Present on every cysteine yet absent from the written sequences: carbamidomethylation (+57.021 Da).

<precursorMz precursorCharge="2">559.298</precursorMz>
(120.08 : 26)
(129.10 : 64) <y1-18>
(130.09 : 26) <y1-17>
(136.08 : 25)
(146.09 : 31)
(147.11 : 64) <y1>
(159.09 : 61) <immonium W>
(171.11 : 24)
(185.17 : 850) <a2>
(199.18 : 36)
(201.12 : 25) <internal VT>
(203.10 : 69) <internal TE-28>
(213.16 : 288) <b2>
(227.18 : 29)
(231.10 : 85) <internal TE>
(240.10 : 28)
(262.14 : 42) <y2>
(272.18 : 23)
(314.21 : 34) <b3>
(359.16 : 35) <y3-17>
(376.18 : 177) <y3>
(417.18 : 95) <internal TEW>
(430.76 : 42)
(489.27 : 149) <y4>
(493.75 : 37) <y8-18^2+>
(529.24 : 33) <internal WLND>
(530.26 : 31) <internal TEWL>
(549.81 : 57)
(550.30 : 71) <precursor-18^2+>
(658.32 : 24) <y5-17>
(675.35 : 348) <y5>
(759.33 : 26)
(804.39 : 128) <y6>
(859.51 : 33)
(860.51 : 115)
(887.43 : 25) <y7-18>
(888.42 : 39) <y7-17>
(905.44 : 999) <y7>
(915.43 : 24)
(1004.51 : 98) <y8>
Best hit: LVTEWLNDK (99%)
Mods: none | Elemental formula: C51H80N12O16 | Theoretical neutral mass: 1116.5815 Da | Share of listed intensity explained: 88% | Species: Homo sapiens | Measured neutral mass: 1116.581 Da | Termini: one end was not made by the enzyme | Residues the ladder does not order: none

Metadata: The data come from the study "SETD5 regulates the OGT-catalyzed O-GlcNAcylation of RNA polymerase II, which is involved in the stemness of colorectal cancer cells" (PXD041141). The sample was obtained from Homo sapiens. Sample conditions: strain: HEK293T; material: cells, anti-FLAG immunoprecipitate (SETD5 gel band); genotype: Flag-SETD5 and OGT overexpression; treatment: Thiamet-G (OGA inhibitor); extract: anti-FLAG immunoprecipitation, in-gel tryptic digest. Enzyme: trypsin. These are HCD spectra acquired on Orbitrap Fusion Lumos.